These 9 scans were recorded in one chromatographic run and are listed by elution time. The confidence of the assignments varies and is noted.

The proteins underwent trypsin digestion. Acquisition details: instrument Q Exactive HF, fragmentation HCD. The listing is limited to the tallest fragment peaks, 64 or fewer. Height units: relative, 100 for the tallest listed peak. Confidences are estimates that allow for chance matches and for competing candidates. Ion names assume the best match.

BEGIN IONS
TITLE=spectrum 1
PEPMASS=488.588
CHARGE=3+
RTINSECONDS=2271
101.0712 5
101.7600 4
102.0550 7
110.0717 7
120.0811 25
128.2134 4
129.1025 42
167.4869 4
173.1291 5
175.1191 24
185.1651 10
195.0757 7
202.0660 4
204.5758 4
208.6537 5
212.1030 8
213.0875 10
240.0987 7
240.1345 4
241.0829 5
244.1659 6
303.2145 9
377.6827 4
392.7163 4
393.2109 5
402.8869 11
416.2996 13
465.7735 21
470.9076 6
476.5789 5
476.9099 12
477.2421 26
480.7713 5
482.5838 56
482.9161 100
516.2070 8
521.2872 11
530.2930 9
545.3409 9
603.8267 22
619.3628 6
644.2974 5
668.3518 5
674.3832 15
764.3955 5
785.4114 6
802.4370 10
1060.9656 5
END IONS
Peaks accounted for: none
Top hit: unknown

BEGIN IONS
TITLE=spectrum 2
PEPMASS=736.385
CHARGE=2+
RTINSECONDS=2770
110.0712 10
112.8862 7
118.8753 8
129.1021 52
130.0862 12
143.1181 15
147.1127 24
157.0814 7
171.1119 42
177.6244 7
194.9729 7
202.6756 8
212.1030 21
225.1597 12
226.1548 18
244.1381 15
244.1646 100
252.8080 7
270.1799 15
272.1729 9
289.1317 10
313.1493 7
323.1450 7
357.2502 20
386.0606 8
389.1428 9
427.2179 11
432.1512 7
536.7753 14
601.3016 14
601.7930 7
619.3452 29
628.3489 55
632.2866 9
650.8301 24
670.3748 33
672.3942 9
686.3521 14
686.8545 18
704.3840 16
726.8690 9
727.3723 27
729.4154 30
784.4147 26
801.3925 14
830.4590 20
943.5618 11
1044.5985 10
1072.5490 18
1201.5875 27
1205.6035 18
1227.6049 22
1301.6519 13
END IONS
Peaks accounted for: 129.1021 -> y1-H2O, 130.0862 -> y1-NH3, 143.1181 -> a2, 147.1127 -> y1, 171.1119 -> b2, 212.1030 -> internal NP, 226.1548 -> y2-H2O, 244.1646 -> y2, 270.1799 -> b3, 289.1317 -> internal C[Carbamidomethyl]K, 357.2502 -> y3, 427.2179 -> internal PSEL, 536.7753 -> y9++, 601.3016 -> y10++, 650.8301 -> y11++, 670.3748 -> y6, 686.3521 -> y12++, 686.8545 -> y12++ iso1, 726.8690 -> p-H2O++, 727.3723 -> p-NH3++, 784.4147 -> y7, 801.3925 -> b7, 1072.5490 -> y9, 1201.5875 -> y10, 1227.6049 -> b11
Top hit: VAVEC[Carbamidomethyl]KNPSELPK at M+1 (99%)
Formula: C63H107N17O21S; Backbone bonds with an ion: 9 of 12

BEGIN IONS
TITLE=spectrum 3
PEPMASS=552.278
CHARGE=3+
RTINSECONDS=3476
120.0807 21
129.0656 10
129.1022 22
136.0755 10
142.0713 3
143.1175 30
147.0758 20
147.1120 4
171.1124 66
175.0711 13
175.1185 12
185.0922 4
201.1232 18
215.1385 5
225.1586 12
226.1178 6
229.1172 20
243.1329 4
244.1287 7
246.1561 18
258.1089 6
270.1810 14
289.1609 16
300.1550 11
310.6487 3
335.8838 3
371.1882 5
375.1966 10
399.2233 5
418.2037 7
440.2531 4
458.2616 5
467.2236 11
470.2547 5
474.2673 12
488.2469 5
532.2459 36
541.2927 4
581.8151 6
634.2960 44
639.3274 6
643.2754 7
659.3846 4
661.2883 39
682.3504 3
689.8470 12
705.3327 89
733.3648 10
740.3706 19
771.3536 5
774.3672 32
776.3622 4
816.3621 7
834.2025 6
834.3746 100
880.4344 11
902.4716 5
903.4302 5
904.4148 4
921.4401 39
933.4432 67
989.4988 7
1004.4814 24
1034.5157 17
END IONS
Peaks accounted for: 120.0807 -> imm(F), 175.1185 -> y1, 258.1089 -> y4-NH3++, 289.1609 -> y2, 310.6487 -> b6++, 418.2037 -> y3, 532.2459 -> y4, 581.8151 -> y9++, 639.3274 -> y10++, 643.2754 -> y5-H2O, 661.2883 -> y5, 733.3648 -> b7, 774.3672 -> y6, 880.4344 -> b8, 903.4302 -> y7-H2O, 904.4148 -> y7-NH3, 921.4401 -> y7, 1034.5157 -> y8
Top hit: TSTSDKIFLENENR at M+1 (95%)
Formula: C69H112N20O27; Backbone bonds with an ion: 10 of 13

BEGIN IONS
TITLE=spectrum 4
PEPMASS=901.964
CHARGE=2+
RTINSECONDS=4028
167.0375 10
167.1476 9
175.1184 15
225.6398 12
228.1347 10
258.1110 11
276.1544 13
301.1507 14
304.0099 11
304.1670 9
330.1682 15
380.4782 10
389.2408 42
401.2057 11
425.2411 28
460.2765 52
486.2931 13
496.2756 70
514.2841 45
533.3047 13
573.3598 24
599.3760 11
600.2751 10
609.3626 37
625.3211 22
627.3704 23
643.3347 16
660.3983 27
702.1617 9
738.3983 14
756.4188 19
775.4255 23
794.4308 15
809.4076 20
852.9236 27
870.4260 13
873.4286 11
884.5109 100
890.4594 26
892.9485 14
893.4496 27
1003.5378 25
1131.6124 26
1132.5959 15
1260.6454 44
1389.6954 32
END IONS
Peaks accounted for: 175.1184 -> y1, 301.1507 -> b3, 304.1670 -> y2, 533.3047 -> y4, 775.4255 -> y6, 873.4286 -> y7-NH3, 890.4594 -> y7, 892.9485 -> p-H2O++, 893.4496 -> p-NH3++, 1003.5378 -> y8, 1131.6124 -> y9, 1260.6454 -> y10, 1389.6954 -> y11
Top hit: VSNLEEQLDVE[Methyl]TKER (80%) or VSNLEEQLD[Methyl]VETKER (5%)

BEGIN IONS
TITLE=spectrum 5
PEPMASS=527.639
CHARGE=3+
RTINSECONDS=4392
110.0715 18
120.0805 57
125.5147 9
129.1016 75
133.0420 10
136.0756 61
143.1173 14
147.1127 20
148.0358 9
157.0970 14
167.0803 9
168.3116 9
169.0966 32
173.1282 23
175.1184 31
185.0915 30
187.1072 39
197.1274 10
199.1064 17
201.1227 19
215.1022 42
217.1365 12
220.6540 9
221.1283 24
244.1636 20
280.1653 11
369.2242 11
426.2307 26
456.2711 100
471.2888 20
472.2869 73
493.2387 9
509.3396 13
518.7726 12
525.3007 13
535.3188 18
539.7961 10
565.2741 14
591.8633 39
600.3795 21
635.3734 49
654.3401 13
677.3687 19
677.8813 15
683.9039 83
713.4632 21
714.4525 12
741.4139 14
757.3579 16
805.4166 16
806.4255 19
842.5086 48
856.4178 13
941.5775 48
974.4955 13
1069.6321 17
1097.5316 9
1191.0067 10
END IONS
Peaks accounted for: 175.1184 -> y1, 187.1072 -> a2, 215.1022 -> b2, 426.2307 -> internal PSLQ, 456.2711 -> y12+++, 471.2888 -> y8++, 472.2869 -> y4, 525.3007 -> internal PSLQV, 535.3188 -> y9++, 591.8633 -> y10++, 600.3795 -> y5, 635.3734 -> y11++, 683.9039 -> y12++, 741.4139 -> y13++, 842.5086 -> y7, 941.5775 -> y8, 1069.6321 -> y9
Top hit: VDPSLQVE[Methyl]VKPSIR (45%) or VDPSLQVEVK[Methyl]PSIR (15%)

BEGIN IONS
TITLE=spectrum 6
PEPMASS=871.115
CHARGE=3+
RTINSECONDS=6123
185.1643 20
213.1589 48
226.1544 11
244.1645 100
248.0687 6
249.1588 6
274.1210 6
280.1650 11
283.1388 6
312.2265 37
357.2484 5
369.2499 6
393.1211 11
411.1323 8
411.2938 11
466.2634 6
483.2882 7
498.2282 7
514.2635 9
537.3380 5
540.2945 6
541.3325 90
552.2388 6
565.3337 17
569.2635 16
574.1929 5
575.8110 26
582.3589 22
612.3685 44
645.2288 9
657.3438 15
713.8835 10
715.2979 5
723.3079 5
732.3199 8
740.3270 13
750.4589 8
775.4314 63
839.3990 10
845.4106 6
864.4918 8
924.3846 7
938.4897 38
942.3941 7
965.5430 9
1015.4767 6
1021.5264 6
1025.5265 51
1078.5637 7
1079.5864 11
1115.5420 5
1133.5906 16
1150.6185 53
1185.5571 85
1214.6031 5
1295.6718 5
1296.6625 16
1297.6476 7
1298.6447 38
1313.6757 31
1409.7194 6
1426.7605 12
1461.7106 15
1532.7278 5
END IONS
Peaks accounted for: none
Top hit: not identified

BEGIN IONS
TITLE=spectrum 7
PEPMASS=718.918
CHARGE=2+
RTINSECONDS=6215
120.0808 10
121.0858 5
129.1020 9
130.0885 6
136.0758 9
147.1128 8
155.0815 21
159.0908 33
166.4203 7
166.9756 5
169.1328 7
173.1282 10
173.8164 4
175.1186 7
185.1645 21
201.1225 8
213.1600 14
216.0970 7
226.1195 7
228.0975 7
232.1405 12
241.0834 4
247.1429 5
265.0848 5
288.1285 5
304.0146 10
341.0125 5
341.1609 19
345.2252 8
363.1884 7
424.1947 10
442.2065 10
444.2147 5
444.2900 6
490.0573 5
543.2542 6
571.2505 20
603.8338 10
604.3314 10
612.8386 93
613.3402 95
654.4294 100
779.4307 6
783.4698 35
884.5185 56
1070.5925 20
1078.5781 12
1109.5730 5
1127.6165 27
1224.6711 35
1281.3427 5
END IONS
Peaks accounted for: 155.0815 -> internal PG, 159.0908 -> imm(W), 175.1186 -> y1, 185.1645 -> a2, 213.1600 -> b2, 232.1405 -> y2, 341.1609 -> internal PGW, 345.2252 -> y3, 442.2065 -> internal PGWT, 444.2900 -> y4, 571.2505 -> internal PGWTQ[Deamidated], 603.8338 -> y11-H2O++, 604.3314 -> y11-NH3++, 612.8386 -> y11++, 613.3402 -> y11++ iso1, 654.4294 -> y6, 783.4698 -> y7, 884.5185 -> y8, 1070.5925 -> y9, 1127.6165 -> y10, 1224.6711 -> y11
Top hit: LVPGWTQ[Deamidated]PIVIGR (99%)
Formula: C68H109N17O17; Backbone bonds with an ion: 10 of 12

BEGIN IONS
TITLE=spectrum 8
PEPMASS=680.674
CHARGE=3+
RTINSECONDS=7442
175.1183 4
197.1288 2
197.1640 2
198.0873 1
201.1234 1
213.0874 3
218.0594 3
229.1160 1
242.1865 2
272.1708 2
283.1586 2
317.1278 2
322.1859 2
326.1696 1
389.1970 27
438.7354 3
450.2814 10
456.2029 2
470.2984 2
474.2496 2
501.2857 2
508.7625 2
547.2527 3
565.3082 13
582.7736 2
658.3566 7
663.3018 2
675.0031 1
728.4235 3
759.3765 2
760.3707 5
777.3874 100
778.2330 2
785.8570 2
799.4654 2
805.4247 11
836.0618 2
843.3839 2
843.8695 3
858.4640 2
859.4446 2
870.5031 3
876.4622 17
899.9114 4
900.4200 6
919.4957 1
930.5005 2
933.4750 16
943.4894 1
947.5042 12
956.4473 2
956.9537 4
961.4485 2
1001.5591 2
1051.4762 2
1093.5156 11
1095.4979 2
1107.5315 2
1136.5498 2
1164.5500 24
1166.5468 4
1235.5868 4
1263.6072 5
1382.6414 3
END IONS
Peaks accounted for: 175.1183 -> y1, 197.1288 -> internal VP, 201.1234 -> internal LD-CO, 213.0874 -> internal PD, 218.0594 -> internal C[Carbamidomethyl]G, 229.1160 -> internal LD, 242.1865 -> b2, 283.1586 -> y4++, 317.1278 -> internal C[Carbamidomethyl]GV, 322.1859 -> y2, 389.1970 -> y6++, 438.7354 -> b8++, 450.2814 -> y3, 470.2984 -> b4, 474.2496 -> b9++, 547.2527 -> y9++, 565.3082 -> y4, 582.7736 -> b11++, 658.3566 -> b6, 663.3018 -> y5-NH3, 675.0031 -> p-NH3+++, 759.3765 -> y6-H2O, 760.3707 -> y6-NH3, 777.3874 -> y6, 785.8570 -> y14++, 805.4247 -> b7, 843.3839 -> y15++, 858.4640 -> b8-H2O, 859.4446 -> b8-NH3, 876.4622 -> b8, 899.9114 -> y16++, 900.4200 -> y16++ iso1, 933.4750 -> y8, 947.5042 -> b9, 956.4473 -> y17++, 956.9537 -> y17++ iso1, 1093.5156 -> y9, 1107.5315 -> b10, 1136.5498 -> a11, 1164.5500 -> b11, 1235.5868 -> y11, 1263.6072 -> b12, 1382.6414 -> y12
Top hit: KLLDGMFAAC[Carbamidomethyl]GVPDDKFR (90%)
Formula: C90H142N24O26S2; Backbone bonds with an ion: 15 of 17

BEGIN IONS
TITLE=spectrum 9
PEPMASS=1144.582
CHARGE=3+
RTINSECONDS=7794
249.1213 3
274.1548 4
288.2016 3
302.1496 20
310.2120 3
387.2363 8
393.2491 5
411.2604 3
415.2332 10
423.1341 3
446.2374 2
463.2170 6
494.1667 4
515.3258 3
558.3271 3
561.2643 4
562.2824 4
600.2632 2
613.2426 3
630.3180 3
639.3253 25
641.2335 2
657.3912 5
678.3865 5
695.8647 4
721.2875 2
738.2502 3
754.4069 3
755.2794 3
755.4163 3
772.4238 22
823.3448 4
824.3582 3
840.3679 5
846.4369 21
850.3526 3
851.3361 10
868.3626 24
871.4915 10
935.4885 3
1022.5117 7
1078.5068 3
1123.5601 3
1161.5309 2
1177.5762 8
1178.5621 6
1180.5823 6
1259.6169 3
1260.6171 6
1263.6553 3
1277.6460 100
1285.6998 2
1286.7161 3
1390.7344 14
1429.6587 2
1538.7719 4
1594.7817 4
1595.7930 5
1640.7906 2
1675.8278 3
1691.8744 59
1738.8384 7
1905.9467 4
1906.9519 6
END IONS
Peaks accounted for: none
Top hit: no reliable match